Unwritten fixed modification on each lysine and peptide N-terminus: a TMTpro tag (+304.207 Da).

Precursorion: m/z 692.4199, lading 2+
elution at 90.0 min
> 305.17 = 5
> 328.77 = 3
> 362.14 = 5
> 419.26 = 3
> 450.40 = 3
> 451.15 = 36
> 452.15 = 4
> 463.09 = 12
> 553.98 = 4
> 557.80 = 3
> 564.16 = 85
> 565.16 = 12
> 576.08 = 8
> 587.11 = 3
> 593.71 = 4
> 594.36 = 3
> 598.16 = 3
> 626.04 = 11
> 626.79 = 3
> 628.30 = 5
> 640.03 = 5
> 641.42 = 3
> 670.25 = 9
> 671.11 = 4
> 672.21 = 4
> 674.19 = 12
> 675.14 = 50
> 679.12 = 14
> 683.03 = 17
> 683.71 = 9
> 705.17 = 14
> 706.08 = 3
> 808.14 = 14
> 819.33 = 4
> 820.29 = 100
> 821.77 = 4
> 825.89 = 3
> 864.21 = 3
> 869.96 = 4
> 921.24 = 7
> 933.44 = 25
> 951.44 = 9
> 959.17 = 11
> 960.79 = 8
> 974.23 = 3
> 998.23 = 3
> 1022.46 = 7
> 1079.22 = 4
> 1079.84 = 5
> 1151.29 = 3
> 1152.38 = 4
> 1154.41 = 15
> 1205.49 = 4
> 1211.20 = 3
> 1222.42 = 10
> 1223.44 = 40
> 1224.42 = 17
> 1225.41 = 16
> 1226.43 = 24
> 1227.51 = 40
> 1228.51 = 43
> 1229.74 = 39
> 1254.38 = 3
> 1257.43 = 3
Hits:
1. GTLEDIK (near certain)
Modifications: only the fixed ones
Mass error: -1.0 ppm
Explained intensity: 43%
Cleavages seen: 6 of 6
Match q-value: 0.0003
Identified fragments: 362.14 -> b1+; 451.15 -> y1+; 452.15 -> y1+ M+1; 463.09 -> b2+; 564.16 -> y2+; 565.16 -> y2+ M+1; 576.08 -> b3+; 679.12 -> y3+; 683.03 -> parent-H2O++; 705.17 -> b4+; 706.08 -> b4+ M+1; 808.14 -> y4+; 820.29 -> b5+; 933.44 -> b6+; 1022.46 -> y6+

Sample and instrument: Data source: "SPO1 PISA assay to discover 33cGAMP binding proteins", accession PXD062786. The sample was taken from Bacillus phage SPO1. The protease used was trypsin. Run on Orbitrap Eclipse, fragmented with CID. Expect fragment mass errors of up to 0.5 m/z.